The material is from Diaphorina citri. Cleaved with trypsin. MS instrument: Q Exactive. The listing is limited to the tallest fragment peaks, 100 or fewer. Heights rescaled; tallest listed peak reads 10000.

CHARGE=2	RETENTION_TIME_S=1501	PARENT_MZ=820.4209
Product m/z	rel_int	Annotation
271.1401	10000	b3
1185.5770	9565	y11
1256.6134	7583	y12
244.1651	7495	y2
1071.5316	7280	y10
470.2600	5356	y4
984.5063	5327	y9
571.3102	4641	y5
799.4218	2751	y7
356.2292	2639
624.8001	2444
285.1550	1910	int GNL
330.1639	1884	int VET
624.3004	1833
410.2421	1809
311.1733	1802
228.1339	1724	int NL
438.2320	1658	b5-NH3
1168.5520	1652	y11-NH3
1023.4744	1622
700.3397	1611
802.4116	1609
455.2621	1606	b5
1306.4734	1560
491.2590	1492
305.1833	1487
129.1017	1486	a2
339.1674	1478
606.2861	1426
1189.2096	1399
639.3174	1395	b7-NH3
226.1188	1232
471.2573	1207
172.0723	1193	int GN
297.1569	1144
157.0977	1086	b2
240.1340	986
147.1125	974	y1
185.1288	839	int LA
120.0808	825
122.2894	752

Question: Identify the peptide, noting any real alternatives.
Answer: VGNLANSGQVETPEPK
Match confidence: confident

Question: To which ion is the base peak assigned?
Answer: The identity of the m/z 271.1401 peak is b3: the first 3 residues (VGN), charge 1+.

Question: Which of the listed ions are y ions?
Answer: y1, y2, y4, y5, y7, y9, y10, y11 and y12.

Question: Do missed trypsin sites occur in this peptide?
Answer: None present.

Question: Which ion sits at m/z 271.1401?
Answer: Identity of m/z 271.1401: b3 - the first 3 residues (VGN), charge 1+.